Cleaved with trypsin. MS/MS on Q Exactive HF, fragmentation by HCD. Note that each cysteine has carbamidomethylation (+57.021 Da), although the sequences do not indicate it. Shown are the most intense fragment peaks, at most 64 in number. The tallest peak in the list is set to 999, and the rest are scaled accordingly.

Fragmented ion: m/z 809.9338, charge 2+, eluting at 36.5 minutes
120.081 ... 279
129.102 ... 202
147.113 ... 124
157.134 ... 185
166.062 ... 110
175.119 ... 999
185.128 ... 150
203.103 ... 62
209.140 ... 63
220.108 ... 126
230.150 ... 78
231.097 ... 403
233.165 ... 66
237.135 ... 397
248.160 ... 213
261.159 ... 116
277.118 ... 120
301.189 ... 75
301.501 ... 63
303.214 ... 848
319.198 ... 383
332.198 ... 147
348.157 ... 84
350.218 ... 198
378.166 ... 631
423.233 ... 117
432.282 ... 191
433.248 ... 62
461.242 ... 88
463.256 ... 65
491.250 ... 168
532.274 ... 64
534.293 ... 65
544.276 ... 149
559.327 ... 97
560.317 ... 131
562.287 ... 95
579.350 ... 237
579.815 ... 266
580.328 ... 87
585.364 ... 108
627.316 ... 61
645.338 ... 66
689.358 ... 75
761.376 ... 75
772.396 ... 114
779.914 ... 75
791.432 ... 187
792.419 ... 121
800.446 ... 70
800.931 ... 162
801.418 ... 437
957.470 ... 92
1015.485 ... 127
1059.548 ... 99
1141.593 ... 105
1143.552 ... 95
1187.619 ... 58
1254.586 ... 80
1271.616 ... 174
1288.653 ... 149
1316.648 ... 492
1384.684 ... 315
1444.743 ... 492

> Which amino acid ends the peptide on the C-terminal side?
Arginine, written R.

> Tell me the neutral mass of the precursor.
1617.853 Da, i.e. (m/z − 1.00728) × 2.

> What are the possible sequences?
ALFEAIEREQEKR
Estimated confidence: 0.99

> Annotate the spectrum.
m/z 120.081: imm(F)
m/z 157.134: a2
m/z 175.119: y1
m/z 185.128: b2
m/z 233.165: internal-LF-CO
m/z 261.159: internal-LF
m/z 277.118: internal-FE
m/z 303.214: y2
m/z 332.198: b3
m/z 348.157: internal-FEA
m/z 423.233: y6²⁺
m/z 433.248: a4
m/z 461.242: b4
m/z 532.274: b5
m/z 560.317: y4
m/z 579.815: y9²⁺
m/z 689.358: y5
m/z 800.931: p-H2O²⁺
m/z 801.418: p-NH3²⁺
m/z 957.470: y7-NH3
m/z 1059.548: b9
m/z 1141.593: y9-NH3
m/z 1288.653: a11
m/z 1316.648: b11
m/z 1444.743: b12